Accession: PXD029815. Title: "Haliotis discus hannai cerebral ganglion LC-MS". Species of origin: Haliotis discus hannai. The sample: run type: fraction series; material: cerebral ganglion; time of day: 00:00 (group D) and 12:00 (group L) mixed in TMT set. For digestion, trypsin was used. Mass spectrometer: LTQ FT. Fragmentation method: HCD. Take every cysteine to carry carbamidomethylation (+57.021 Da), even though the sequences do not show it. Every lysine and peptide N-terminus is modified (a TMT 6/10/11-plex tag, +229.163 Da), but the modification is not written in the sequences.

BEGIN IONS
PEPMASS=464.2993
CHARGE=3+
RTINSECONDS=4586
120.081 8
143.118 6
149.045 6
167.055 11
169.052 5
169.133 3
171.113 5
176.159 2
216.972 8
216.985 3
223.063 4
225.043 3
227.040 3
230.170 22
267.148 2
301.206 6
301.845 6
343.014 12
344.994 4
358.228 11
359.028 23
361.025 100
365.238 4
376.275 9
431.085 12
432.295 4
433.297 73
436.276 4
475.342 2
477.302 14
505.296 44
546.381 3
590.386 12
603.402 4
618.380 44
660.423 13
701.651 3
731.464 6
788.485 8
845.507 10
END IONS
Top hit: AGFLLGGIGK
Confidence in the match: 99%
Formula: C60[13C]8H113N13[15N]2O15 | Calculated mass: 1389.8750 Da | Explained intensity: 57% | Backbone bonds with an ion: 9 of 9 | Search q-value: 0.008 | Precursor neutral mass: 1389.876 Da | Termini: one end was not made by the enzyme
Peak identities:
* 120.08 = imm F
* 143.12 = internal LG-CO
* 171.11 = internal LG
* 230.17 = tag ion
* 301.21 = b1
* 358.23 = b2
* 376.28 = y1
* 433.30 = y2
* 477.30 = a3
* 505.30 = b3
* 546.38 = y3
* 590.39 = a4
* 603.40 = y4
* 618.38 = b4
* 660.42 = y5
* 731.46 = b5
* 788.49 = b6
* 845.51 = b7